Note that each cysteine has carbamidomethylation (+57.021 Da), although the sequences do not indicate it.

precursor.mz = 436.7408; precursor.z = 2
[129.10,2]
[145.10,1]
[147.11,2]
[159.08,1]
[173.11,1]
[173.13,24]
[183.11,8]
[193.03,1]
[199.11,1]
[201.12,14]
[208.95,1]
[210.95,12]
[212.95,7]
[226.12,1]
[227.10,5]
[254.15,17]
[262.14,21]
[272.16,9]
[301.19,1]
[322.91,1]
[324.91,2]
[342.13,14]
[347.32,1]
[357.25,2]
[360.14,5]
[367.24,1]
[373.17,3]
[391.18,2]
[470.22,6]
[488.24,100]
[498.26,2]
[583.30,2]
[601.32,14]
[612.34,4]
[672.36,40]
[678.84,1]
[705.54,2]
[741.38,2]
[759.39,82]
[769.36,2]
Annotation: 147.11 [y1 +K], 262.14 [y2 +D], 391.18 [y3 +E], 488.24 [y4 +P], 601.32 [y5 +L], 672.36 [y6 +A], 759.39 [y7 +S], 201.12 [b2 +IS], 272.16 [b3 +A], 129.10 [y1-H2O], 373.17 [y3-H2O], 470.22 [y4-H2O], 741.38 [y7-H2O], 183.11 [b2-H2O], 254.15 [b3-H2O], 367.24 [b4-H2O], 173.13 [a2], 159.08 [internal-SA], 199.11 [internal-PE-CO], 227.10 [internal-PE], 342.13 [internal-PED]
What it could be:
  ISALPEDK	confident, 99%
Modifications: none
Share of listed intensity explained: 88%
From protein: EKC/KEOPS complex subunit TP53RK (TP53RK, Q96S44)
Residues: 189-196
Measured neutral mass: 871.467 Da

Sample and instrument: Species of origin: Homo sapiens. Dissociation method: HCD.